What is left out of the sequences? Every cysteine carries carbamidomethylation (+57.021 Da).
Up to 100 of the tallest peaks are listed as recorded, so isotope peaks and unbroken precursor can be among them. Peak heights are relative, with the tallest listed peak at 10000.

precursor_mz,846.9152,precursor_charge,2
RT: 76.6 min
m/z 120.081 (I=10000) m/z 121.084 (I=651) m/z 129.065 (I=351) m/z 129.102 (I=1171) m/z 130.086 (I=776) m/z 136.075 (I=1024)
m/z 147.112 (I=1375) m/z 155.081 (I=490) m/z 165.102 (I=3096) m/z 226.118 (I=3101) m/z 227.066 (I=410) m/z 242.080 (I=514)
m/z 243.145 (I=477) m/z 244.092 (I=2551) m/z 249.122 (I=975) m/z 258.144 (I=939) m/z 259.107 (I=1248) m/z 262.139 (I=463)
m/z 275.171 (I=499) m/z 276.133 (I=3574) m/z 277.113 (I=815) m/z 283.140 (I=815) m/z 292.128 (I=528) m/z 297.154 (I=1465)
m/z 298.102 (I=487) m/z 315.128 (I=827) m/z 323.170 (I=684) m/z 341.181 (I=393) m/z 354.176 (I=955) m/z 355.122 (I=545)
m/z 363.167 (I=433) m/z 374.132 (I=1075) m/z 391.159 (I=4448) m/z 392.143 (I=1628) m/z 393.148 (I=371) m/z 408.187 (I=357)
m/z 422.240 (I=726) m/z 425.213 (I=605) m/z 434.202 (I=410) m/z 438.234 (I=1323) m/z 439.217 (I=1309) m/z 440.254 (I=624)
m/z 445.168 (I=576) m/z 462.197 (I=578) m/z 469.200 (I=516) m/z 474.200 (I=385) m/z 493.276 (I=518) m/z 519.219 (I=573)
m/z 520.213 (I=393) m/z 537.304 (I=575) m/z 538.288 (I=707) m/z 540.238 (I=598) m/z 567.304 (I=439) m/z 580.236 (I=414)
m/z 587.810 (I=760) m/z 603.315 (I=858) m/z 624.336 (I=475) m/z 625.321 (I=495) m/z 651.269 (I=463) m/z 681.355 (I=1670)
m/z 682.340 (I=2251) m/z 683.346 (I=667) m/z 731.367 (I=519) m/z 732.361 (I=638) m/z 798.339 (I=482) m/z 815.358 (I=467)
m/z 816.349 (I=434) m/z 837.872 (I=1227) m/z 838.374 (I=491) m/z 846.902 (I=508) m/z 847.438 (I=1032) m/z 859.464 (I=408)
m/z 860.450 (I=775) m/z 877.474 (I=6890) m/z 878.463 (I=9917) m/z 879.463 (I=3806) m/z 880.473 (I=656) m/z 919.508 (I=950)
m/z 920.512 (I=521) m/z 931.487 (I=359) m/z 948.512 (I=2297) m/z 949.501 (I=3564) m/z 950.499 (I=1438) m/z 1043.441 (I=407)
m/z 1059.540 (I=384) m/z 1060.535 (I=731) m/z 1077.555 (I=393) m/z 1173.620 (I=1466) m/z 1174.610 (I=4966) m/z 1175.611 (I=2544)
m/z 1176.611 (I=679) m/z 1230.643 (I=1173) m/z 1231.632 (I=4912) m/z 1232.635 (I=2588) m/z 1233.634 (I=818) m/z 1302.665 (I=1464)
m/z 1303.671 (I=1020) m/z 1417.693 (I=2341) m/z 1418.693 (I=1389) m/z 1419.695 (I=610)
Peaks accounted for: y1 +K = 147.112 | y2 +Q = 275.171 | y3 +Y = 438.234 | y4 +V = 537.304 | y5 +S = 624.336 | y6 +G = 681.355 | y8 +PV = 877.474 | y9 +A = 948.512 | y10 +Q(deam) = 1077.555 | y11 +P = 1174.610 | y11²⁺ = 587.810 | y12 +G = 1231.632 | y13 +A = 1302.665 | y14 +D = 1417.693 | b2 +FQ = 276.133 | b3 +D = 391.159 | b4 +A = 462.197 | b5 +G = 519.219 | b8 +PQ(deam)A = 816.349 | y1-H2O = 129.102 | y1-NH3 = 130.086 | y2-NH3 = 258.144 | y8-H2O = 859.464 | y8-NH3 = 860.450 | y9-NH3 = 931.487 | y10-H2O = 1059.540 | y10-NH3 = 1060.535 | b2-NH3 = 259.107 | b3-NH3 = 374.132 | b4-NH3 = 445.168 | b8-H2O = 798.339 | a3 = 363.167 | a4 = 434.202 | internal-AG = 129.065 | internal-GP = 155.081 | internal-AGP = 226.118 | internal-QD = 244.092 | internal-YQ = 292.128 | internal-QDA = 315.128 | internal-PVGS = 341.181 | internal-PVGSVY = 603.315 | imm F = 120.081 | imm Y = 136.075 | imm F M+1 = 121.084 | y11 M+1 = 1175.611 | y11 M+2 = 1176.611 | y12 M+1 = 1232.635 | y12 M+2 = 1233.634 | y13 M+1 = 1303.671 | y14 M+1 = 1418.693 | y14 M+2 = 1419.695
Possible peptides:
1. FQDAGPQ(deam)APVGSVYQK (very likely)
Mods: deamidation on Q7
Calculated mass: 1691.8155 Da
Precursor mass error: +0.2 ppm
Observed mass: 1691.816 Da

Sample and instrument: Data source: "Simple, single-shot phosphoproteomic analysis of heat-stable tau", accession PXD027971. Species listed for the study: Macaca mulatta and Rattus norvegicus. Sample conditions: material: dorsolateral prefrontal cortex; time: 15.5 years of age; age group: young; extract: heat-stable fraction, total lysate (unenriched). The proteins were cleaved with trypsin. Tandem mass spectra were obtained on Q Exactive.